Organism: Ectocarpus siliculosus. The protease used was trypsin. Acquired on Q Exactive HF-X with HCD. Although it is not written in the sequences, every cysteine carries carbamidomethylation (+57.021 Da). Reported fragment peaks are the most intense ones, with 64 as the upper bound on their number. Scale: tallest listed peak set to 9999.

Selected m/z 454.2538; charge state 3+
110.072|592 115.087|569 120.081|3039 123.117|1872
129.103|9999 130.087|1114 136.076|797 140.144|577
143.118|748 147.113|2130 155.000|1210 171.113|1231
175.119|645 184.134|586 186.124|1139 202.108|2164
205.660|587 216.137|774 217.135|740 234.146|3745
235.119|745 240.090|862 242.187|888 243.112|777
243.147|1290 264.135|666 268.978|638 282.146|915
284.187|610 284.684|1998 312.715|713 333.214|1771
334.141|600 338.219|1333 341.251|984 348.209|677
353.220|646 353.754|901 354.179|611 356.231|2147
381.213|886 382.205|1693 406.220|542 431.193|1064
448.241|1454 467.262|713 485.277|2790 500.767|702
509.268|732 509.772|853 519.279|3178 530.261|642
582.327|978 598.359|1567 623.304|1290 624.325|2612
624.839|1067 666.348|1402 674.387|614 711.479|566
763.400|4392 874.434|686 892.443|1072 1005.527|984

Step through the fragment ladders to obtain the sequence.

The precursor is at m/z 454.2538, its charge is 3+, and its neutral mass is 1359.740 Da.

The y ladder begins at 19.018 (water plus a proton) and is read from the C-terminus:
y1 147.113: +128.095 = K
y2 234.146: +87.033 = S
y3 333.214: +99.068 = V
y4 448.241: +115.027 = D
y5 519.279: +71.038 = A
y6 666.348: +147.069 = F
y7 763.400: +97.052 = P
y8 892.443: +129.043 = E
y9 1005.527: +113.084 = L/I
Step from the last y ion to MH+: 355.22 = a gap, not read here

Reading the b ions from the N-terminus, with a proton (1.007) as the start:
b2 171.113: +170.106 = a gap that could be A + V, or G + L/I
b4 356.231: +185.118 = a gap that could be G + K
b6 598.359: +242.128 = a gap that could be E + L/I, or K + N

These singly charged ions give only part of the sequence: [170.106 Da][185.118 Da]LEPFADVSK. Any L could be I.

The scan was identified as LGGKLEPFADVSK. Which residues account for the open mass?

LG accounts for the 170.106 gap (calc. 170.106).
GK accounts for the 185.118 gap (calc. 185.116).
Total: 1359.740 Da calculated, 1359.740 Da from the precursor.

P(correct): 99%
Ions assigned:
129.103	y1-H2O
763.400	y7
234.146	y2
519.279	y5
120.081	immonium F
356.231	b4
147.113	y1
333.214	y3
382.205	y7++
598.359	b6
448.241	y4
666.348	y6
338.219	b4-H2O
243.147	int(GGK)
171.113	b2
186.124	int(GK)
130.087	y1-NH3
892.443	y8
431.193	int(PFAD)
1005.527	y9
242.187	int(KL)
216.137	y2-H2O
143.118	a2
874.434	y8-H2O
348.209	b7++
530.261	int(PFADV)
334.141	int(FAD)